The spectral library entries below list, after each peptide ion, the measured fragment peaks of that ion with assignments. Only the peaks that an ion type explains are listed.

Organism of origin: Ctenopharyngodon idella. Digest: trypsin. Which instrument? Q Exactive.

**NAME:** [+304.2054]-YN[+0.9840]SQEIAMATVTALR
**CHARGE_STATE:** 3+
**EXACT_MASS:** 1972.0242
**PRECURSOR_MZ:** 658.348
Mass	INTENSITY	assignment
927.428	1.00	b5
731.436	0.57	y7
933.515	0.56	y9
660.400	0.56	y6
583.296	0.51	b2
468.272	0.49	b1
175.118	0.45	y1
862.479	0.44	y8
460.285	0.41	y4
798.386	0.33	b4
136.075	0.33	imm. Y
559.355	0.28	y5
102.055	0.27	imm. E
104.053	0.26	imm. M
1111.549	0.25	b7
670.325	0.24	b3
175.089	0.21	AM-28 internal
305.209	0.16	cleaved tag
1040.502	0.13	b6
101.071	0.12	imm. Q
652.319	0.12	b3-18
158.092	0.12	y1-17
271.175	0.11	y2-17
203.084	0.10	AM internal
359.237	0.09	y3
258.107	0.09	QE internal
Confidence in the match: secure